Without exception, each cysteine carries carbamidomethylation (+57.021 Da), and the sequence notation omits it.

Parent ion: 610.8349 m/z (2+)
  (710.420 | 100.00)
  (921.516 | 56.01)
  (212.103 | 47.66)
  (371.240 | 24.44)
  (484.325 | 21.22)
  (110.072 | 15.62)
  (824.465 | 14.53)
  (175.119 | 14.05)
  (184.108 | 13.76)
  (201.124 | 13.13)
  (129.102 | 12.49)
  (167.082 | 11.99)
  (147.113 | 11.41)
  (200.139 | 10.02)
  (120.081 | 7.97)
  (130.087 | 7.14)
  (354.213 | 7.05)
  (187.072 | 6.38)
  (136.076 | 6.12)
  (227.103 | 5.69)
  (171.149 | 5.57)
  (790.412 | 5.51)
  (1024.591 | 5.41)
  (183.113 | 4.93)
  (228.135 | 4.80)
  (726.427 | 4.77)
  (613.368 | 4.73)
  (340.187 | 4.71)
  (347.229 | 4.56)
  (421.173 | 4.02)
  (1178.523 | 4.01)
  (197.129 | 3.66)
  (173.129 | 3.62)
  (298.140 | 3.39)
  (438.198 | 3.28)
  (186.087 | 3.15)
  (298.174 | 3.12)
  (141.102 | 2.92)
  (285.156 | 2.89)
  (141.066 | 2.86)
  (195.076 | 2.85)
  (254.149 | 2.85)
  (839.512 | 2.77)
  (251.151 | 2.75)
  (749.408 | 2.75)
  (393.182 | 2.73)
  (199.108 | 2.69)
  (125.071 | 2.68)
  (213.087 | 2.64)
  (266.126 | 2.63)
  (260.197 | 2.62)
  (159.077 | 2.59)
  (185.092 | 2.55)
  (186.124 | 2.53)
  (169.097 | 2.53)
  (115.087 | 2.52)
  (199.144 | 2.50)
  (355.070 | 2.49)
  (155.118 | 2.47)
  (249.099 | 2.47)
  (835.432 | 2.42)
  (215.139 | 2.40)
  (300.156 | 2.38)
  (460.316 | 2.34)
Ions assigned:
175.12: y1
371.24: y3
484.33: y4
613.37: y5
710.42: y6
824.47: y7
921.52: y8
187.07: b2
300.16: b3
354.21: y3-NH3
159.08: a2
184.11: PN-CO internal
197.13: PV internal
199.11: PE-CO internal
212.10: PN internal
227.10: PE internal
340.19: PEI internal
438.20: PNPE internal
Call: ADIPNPEIPVR (0.99)
Molecular formula: C54H89N15O17
Precursor error: -0.7 ppm
Matched intensity: 61%
Bonds covered: 8 of 10
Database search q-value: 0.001
Precursor neutral mass: 1219.655 Da
Stretches of unproven order: A1-D2, P9-V10

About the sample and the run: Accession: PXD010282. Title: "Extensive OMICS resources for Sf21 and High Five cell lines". Species listed for the study: Spodoptera frugiperda and Trichoplusia ni. Sample details: strain: Sf21; material: cells; extract: tryptic peptides, high pH reversed-phase prefractionated; method: MaxQuant Andromeda peak list, HCD FTMS. Protease used: trypsin. Where isotope peaks gave a fragment's charge, it was converted to its singly charged m/z.